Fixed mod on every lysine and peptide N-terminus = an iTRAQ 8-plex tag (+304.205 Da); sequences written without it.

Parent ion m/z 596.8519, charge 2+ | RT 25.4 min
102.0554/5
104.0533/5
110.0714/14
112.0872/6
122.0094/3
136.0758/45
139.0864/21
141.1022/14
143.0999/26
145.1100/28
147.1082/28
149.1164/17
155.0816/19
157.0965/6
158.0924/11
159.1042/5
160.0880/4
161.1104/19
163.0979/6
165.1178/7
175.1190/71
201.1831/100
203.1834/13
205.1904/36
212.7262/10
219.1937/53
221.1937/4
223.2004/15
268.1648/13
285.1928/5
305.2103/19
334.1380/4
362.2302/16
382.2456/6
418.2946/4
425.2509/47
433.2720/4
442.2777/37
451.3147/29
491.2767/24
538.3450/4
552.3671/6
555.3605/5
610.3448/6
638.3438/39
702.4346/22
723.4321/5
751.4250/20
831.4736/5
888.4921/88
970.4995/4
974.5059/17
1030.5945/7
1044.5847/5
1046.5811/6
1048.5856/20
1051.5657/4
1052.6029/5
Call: GEFIPGLR, secure, 99%
Chemical formula: C48[13C]7H89N14[15N]O14; Calculated monoisotopic mass: 1191.6919 Da; Precursor error: -2.2 ppm; Matched intensity: 33%; Bond coverage: 5 of 7; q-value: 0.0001; From protein: Pyruvate dehydrogenase E1 component subunit alpha (A0A3Q1G3Y7); Protein positions: 246-253; Stretches of unproven order: P5-L7
What each peak is:
175.1190 → y1
425.2509 → y4-NH3
638.3438 → b3
442.2777 → y4
491.2767 → b2
702.4346 → y6
751.4250 → b4
305.2103 → intact tag
362.2302 → b1
268.1648 → int(IPG)
158.0924 → y1-NH3
610.3448 → a3
112.0872 → Imm-R-NH3
723.4321 → a4
102.0554 → Imm-E
831.4736 → y7
555.3605 → y5

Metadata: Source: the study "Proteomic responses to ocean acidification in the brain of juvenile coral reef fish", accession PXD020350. Source species: Acanthochromis polyacanthus. The sample: material: whole brain; time: juvenile, 5 weeks old; extract: protein, tryptic peptides, SCX fractionated; mixed channels: control and elevated CO2 (short-term, long-term, inter-generational) for sensitive and tolerant parental phenotypes. Protein cleavage by trypsin. Tandem mass spectra were obtained on Q Exactive HF.